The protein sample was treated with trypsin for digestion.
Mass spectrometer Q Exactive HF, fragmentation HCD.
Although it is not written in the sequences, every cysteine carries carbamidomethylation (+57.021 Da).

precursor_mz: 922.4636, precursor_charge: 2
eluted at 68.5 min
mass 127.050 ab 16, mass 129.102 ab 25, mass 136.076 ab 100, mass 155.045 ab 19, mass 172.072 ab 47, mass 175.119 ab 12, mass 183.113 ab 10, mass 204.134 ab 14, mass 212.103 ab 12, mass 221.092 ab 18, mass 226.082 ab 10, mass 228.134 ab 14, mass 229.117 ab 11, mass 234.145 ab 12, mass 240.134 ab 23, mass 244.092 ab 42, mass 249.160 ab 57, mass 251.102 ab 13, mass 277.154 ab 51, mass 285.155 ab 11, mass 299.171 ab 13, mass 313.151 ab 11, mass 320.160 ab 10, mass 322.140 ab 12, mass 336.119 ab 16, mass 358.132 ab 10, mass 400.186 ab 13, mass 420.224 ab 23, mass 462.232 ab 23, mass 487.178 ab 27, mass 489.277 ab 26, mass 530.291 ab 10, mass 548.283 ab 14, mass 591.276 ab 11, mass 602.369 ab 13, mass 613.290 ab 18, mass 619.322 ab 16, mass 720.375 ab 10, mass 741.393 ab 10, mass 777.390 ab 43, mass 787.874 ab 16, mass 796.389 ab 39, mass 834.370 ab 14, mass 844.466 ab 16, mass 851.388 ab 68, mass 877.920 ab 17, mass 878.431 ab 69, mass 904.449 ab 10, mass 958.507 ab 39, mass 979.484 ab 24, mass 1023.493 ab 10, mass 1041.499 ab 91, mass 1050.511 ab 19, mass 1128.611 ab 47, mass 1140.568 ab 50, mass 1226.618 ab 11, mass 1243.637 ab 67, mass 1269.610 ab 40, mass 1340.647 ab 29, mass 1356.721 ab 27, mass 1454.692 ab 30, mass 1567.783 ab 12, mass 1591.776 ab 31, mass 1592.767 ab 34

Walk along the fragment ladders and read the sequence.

The precursor, m/z 922.4636 with charge state 2+, has neutral mass 1842.913 Da.

y ladder from the C-terminus, baseline water + proton = 19.018:
y2 234.145: +215.127 = a mass that would fit K + S
y3 420.224: +186.079 = W
y4 548.283: +128.059 = Q
y5 619.322: +71.039 = A
y6 720.375: +101.053 = T
y7 777.390: +57.015 = G
y8 878.431: +101.041 = T
y9 1041.499: +163.068 = Y
y10 1140.568: +99.069 = V
y11 1269.610: +129.042 = E
y12 1340.647: +71.037 = A
y13 1454.692: +114.045 = N
y14 1567.783: +113.091 = L/I
Subtract the last y ion from the whole peptide (MH+): 276.14 = a mass that would fit L/I + Y

Sequence with mass gaps: <gap 276.14>LNAEVYTGTAQW<gap 215.127>. L stands for leucine or isoleucine, which have the same mass.

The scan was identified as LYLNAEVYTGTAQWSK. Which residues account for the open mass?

The gap of 276.14 is LY, calculated 276.147.
The gap of 215.127 is SK, calculated 215.127.
Peptide mass: 1842.915 Da (calculated).

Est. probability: 99%
Peak identities: y1-H2O+ at 129.102, immonium Y at 136.076, internal LN at 228.134, internal EV at 229.117, y2+ at 234.145, a2+ at 249.160, b2+ at 277.154, internal LNA at 299.171, internal YTG at 322.140, y3+ at 420.224, internal YLNA at 462.232, y4+ at 548.283, y5+ at 619.322, y6+ at 720.375, y7+ at 777.390, y8+ at 878.431, y9-H2O+ at 1023.493, y9+ at 1041.499, b9-NH3+ at 1050.511, y10+ at 1140.568, y11+ at 1269.610, y12+ at 1340.647, y13+ at 1454.692, y14+ at 1567.783, b14-H2O+ at 1592.767